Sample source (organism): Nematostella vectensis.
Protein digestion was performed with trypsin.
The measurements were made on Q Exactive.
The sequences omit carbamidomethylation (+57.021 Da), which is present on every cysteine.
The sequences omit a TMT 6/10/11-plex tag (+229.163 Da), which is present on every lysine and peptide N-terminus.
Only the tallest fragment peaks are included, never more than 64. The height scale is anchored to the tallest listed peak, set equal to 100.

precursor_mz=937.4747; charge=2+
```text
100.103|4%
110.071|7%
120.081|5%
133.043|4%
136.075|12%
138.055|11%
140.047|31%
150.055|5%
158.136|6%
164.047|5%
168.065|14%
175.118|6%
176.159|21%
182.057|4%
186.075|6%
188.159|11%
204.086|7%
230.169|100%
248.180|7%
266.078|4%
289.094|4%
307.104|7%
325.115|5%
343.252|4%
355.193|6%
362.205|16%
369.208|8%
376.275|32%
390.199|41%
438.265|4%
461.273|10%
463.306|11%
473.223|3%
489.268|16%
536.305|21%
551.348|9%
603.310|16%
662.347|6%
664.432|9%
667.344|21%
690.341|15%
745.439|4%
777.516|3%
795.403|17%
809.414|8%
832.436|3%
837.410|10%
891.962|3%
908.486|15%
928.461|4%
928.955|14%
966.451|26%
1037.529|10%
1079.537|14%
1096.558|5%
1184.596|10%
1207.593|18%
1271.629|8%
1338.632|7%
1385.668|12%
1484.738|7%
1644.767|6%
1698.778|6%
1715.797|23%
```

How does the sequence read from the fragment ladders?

The precursor ion (m/z 937.4747, charge 2+) has a neutral mass of 1872.935 Da.

In the y series, reading runs from the C-terminus and begins at water plus a proton (19.018):
y1 376.275: +357.257 = K(+229.16)
y2 536.305: +160.030 = C(+57.02)
y3 667.344: +131.039 = M
y4 795.403: +128.059 = Q
y5 908.486: +113.083 = L/I
y6 1037.529: +129.043 = E
y7 1184.596: +147.067 = F
y8 1271.629: +87.033 = S
y9 1385.668: +114.039 = N
y10 1484.738: +99.070 = V
Subtracting the last y ion from MH+: 389.20 = C(+57.02) with the terminal +229.16

From the N-terminus, the b series, with one proton (1.007) as its origin:
b1 390.199: +389.192 = C(+57.02) with the terminal +229.16
b2 489.268: +99.069 = V
b3 603.310: +114.042 = N
b4 690.341: +87.031 = S
b5 837.410: +147.069 = F
b6 966.451: +129.041 = E
b7 1079.537: +113.086 = L/I
b8 1207.593: +128.056 = Q
b9 1338.632: +131.039 = M
Mass difference, last b ion to MH+ minus H2O: 517.30 = a mass that would fit C(+57.02) + K(+229.16)

The matched sequence, CVNSFELQMCK, has a theoretical mass of 1872.930 Da. The steps do not tell L from I, so the letters chosen there are not shown by the ladders.

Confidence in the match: 99%
Annotated peaks: [(376.275, "y1"), (536.305, "y2"), (667.344, "y3"), (795.403, "y4"), (908.486, "y5"), (1037.529, "y6"), (1184.596, "y7"), (1271.629, "y8"), (1385.668, "y9"), (1484.738, "y10"), (390.199, "b1"), (489.268, "b2"), (603.310, "b3"), (690.341, "b4"), (837.410, "b5"), (966.451, "b6"), (1079.537, "b7"), (1207.593, "b8"), (1338.632, "b9"), (362.205, "a1"), (461.273, "a2"), (662.347, "a4"), (809.414, "a5"), (928.461, "prec-H2O++"), (928.955, "prec-NH3++"), (120.081, "imm F"), (133.043, "imm C(cam)"), (230.169, "cleaved tag")]